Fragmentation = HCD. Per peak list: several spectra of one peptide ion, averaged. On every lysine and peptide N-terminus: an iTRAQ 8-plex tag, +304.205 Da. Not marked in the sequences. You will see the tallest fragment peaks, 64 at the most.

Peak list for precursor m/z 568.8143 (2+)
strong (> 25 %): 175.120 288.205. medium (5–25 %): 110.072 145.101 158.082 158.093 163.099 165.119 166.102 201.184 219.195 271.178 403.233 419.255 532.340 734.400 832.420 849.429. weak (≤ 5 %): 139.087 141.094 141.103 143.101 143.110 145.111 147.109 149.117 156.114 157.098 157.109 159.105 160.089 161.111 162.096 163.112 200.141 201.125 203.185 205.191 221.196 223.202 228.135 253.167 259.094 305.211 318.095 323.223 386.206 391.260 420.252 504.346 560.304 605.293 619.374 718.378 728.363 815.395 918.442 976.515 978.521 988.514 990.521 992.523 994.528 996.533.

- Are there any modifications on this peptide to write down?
  The answer is no.

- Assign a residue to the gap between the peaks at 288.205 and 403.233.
  A difference of 115.028 is observed; it matches aspartate (D), residue mass 115.027.

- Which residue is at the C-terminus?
  R = arginine.

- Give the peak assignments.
  m/z 175.120: y(1)+
m/z 288.205: y(2)+
m/z 403.233: y(3)+
m/z 605.293: y(5)+
m/z 718.378: y(6)+
m/z 419.255: b(1)+
m/z 532.340: b(2)+
m/z 619.374: b(3)+
m/z 734.400: b(4)+
m/z 849.429: b(5)+
m/z 157.109: y(1)-H2O+
m/z 158.093: y(1)-NH3+
m/z 271.178: y(2)-NH3+
m/z 386.206: y(3)-NH3+
m/z 391.260: a(1)+
m/z 504.346: a(2)+
m/z 560.304: precursor-NH3++
m/z 201.125: internal IS
m/z 318.095: internal SDD
m/z 305.211: intact tag
m/z 420.252: b(1)+ isotope

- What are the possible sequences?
  NISDDLR
Conf.: 99%

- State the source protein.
  Glutaredoxin 2 (grxB, P0AC59), residues 146 to 152.

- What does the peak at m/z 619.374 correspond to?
  m/z 619.374 corresponds to b(3)+, i.e. the first 3 residues (NIS), charge 1+.

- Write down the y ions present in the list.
  y1, y2, y3, y5 and y6.